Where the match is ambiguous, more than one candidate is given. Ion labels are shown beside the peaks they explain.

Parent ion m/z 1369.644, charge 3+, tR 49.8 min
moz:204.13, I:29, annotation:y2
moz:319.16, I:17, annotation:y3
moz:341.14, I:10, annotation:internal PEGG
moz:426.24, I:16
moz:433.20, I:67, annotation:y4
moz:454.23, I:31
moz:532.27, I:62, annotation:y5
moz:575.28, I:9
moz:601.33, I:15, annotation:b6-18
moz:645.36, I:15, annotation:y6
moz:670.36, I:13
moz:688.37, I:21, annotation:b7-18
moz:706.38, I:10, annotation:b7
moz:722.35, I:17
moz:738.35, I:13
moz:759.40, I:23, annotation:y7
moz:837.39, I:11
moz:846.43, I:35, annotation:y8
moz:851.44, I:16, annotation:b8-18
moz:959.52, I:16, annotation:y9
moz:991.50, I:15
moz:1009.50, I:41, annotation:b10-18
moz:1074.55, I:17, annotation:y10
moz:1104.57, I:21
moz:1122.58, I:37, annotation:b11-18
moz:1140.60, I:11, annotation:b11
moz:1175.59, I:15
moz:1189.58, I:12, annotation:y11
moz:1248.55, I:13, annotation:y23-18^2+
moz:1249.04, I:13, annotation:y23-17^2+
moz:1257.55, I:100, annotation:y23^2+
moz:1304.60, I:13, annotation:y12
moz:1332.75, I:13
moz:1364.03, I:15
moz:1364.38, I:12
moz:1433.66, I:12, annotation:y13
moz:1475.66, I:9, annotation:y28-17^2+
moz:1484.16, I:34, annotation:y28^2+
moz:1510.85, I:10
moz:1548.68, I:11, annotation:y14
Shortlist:
* TFSVALSYGTIPEGGIPFGSSFVDEDEDDDLSNIVNDGK | 0.90
Calculated mass: 4105.8804 Da | Bond coverage: 16 of 38 | Taxon: Cellulophaga lytica | Observed mass: 4105.910 Da

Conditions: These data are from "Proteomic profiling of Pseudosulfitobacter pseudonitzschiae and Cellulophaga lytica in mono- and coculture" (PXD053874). Species in the dataset: Cellulophaga lytica and Pseudosulfitobacter pseudonitzschiae. Conditions of this sample: material: cells from agar colonies; medium: RMAR agar (1.2% agar). The proteins had been digested by trypsin. The instrument in this experiment was Orbitrap Exploris 480; ions were fragmented by HCD.